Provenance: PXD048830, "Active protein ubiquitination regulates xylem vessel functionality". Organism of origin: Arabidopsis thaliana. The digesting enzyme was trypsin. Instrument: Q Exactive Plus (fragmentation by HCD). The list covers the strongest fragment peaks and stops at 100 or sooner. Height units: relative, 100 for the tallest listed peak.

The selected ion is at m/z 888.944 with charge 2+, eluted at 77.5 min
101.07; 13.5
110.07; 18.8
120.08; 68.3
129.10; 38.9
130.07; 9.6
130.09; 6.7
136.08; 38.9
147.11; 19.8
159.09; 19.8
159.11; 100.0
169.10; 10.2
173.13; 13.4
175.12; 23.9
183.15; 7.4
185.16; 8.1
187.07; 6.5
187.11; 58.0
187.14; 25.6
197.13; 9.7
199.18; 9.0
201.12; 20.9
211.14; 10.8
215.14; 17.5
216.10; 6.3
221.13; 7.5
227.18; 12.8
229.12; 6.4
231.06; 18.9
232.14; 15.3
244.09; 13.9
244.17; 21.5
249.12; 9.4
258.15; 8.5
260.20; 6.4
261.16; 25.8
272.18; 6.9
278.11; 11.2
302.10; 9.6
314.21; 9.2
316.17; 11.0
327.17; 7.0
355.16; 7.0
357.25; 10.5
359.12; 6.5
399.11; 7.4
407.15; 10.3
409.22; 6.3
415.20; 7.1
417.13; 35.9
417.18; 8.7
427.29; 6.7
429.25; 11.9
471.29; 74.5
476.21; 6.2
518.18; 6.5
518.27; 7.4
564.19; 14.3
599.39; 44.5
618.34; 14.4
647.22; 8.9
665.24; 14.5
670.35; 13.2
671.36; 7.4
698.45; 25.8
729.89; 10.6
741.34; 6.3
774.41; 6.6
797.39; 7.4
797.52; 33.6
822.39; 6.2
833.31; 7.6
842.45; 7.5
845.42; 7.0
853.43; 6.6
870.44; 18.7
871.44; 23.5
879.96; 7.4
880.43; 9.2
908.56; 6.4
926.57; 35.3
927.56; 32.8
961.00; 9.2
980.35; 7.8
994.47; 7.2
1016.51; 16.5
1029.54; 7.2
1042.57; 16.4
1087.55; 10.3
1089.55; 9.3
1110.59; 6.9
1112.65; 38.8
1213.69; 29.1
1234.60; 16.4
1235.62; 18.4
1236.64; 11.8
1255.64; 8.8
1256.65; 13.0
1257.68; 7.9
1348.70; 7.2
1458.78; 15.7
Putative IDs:
- DDADFTWEVVK[GG]PLK (almost certain, 99%)
PTMs: a diglycine remnant of ubiquitin on K11; Theoretical neutral mass: 1775.8730 Da; Intensity explained: 35%; Bonds covered: 12 of 13; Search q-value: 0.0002; Observed mass: 1775.873 Da; Order not fixed by the main ion series: none
Annotated peaks: 120.08 is imm(F), 129.10 is y_1-H2O, 130.09 is y_1-NH3, 147.11 is y_1, 159.09 is imm(W), 231.06 is b_2, 260.20 is y_2, 302.10 is b_3, 357.25 is y_3, 399.11 is b_4-H2O, 415.20 is WEV internal, 417.13 is b_4, 417.18 is TWE internal, 564.19 is b_5, 599.39 is y_4, 647.22 is b_6-H2O, 665.24 is b_6, 698.45 is y_5, 729.89 is y_11-NH3++, 797.52 is y_6, 833.31 is b_7-H2O, 880.43 is prec-NH3++, 908.56 is y_7-H2O, 926.57 is y_7, 980.35 is b_8, 1112.65 is y_8, 1213.69 is y_9, 1458.78 is y_11-NH3